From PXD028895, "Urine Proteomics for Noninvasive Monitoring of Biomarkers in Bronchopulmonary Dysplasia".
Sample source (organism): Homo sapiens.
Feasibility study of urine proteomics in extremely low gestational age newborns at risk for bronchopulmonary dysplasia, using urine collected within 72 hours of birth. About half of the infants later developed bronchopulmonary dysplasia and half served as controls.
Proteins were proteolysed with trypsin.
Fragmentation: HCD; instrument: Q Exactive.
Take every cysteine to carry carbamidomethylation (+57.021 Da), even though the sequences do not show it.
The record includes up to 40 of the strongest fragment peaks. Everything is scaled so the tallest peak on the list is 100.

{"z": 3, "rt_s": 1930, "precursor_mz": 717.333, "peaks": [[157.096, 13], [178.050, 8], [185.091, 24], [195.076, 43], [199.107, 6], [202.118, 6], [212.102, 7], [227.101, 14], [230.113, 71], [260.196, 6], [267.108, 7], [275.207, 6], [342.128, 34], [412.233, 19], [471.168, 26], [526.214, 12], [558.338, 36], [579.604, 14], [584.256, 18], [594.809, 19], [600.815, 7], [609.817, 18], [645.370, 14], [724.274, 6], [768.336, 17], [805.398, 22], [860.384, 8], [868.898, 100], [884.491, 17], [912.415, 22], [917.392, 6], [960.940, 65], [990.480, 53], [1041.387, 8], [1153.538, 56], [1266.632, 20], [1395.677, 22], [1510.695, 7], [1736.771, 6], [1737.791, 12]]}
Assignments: 157.096 is PS-CO internal; 185.091 is PS internal; 199.107 is PE-CO internal; 202.118 is a(2); 212.102 is b(2)-H2O; 227.101 is PE internal; 230.113 is b(2); 275.207 is y(2); 342.128 is PED internal; 412.233 is PWK internal; 471.168 is PEDE internal; 526.214 is PSPED internal; 558.338 is y(4); 584.256 is PEDEL internal; 645.370 is y(5); 805.398 is y(6); 860.384 is y(14)-NH3 2+; 868.898 is y(14) 2+; 912.415 is y(15) 2+; 960.940 is y(16) 2+; 990.480 is y(8); 1153.538 is y(9); 1266.632 is y(10); 1395.677 is y(11); 1510.695 is y(12)
Call: TQPSPEDELYGQCSPWKK [secure]
Mods: only the fixed ones
Elemental formula: C94H140N24O32S
Theoretical neutral mass: 2148.9786 Da
Bond coverage: 12 of 17
Protein's organism: Homo sapiens
Residues whose order the peaks leave open: T1-Q2, P5-E6, G11-Q12, P15-W16